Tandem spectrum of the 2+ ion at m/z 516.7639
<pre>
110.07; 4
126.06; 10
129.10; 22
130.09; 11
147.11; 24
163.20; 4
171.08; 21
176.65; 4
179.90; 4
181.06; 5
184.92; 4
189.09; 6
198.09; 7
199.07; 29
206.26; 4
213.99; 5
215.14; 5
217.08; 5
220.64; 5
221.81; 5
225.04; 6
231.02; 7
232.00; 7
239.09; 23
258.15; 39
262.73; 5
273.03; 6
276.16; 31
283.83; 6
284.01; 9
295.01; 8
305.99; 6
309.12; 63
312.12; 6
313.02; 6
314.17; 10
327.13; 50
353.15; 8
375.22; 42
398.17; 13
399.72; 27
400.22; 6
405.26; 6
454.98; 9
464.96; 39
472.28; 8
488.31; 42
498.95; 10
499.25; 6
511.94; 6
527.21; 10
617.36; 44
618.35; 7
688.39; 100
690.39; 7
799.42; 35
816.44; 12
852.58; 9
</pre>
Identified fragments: 147.11 is y1 +K | 276.16 is y2 +Q(+0.98) | 375.22 is y3 +V | 488.31 is y4 +L | 617.36 is y5 +E | 688.39 is y6 +A | 816.44 is y7 +Q | 217.08 is b2 +ES | 129.10 is y1-H2O | 130.09 is y1-NH3 | 258.15 is y2-H2O | 799.42 is y7-NH3 | 399.72 is y7-H2O++ | 400.22 is y7-NH3++ | 199.07 is b2-H2O | 327.13 is b3-H2O | 398.17 is b4-H2O | 527.21 is b5-H2O | 189.09 is a2 | 314.17 is int AEL
Ranked matches:
1) ESQAELVQ(+0.98)K | high, 99%
Mods: deamidation on Q8
Species: Homo sapiens
Measured neutral mass: 1031.513 Da

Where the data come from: The sample comes from Homo sapiens. The protease here was trypsin. For these spectra the fragmentation method was HCD.